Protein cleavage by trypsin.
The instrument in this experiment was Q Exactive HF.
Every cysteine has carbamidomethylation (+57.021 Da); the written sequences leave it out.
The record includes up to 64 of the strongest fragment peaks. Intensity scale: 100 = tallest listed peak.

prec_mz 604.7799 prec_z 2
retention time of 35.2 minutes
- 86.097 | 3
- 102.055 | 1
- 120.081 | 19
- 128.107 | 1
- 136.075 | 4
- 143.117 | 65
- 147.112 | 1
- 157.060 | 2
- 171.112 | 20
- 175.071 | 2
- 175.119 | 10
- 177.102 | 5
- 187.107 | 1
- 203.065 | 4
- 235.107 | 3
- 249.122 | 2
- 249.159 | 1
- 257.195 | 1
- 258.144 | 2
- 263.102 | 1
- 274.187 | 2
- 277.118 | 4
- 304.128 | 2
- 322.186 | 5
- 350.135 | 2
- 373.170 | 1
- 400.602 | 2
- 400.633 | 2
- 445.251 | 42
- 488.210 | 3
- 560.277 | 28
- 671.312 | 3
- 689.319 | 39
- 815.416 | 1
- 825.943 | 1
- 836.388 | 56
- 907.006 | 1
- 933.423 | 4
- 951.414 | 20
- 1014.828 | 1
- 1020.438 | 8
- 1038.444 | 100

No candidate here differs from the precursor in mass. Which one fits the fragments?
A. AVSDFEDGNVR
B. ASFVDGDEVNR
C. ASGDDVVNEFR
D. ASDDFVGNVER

Best fit: A

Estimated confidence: 0.99
Assigned peaks: [(102.055, "Imm-E"), (120.081, "Imm-F"), (143.117, "a(2)"), (171.112, "b(2)"), (175.071, "int. SD-CO"), (175.119, "y(1)"), (187.107, "int. VS"), (203.065, "int. SD"), (235.107, "int. DF-CO"), (249.122, "int. FE-CO"), (258.144, "b(3)"), (263.102, "int. DF"), (274.187, "y(2)"), (277.118, "int. FE"), (350.135, "int. SDF"), (373.170, "b(4)"), (445.251, "y(4)"), (560.277, "y(5)"), (671.312, "y(6)-H2O"), (689.319, "y(6)"), (836.388, "y(7)"), (951.414, "y(8)"), (1020.438, "y(9)-H2O"), (1038.444, "y(9)")]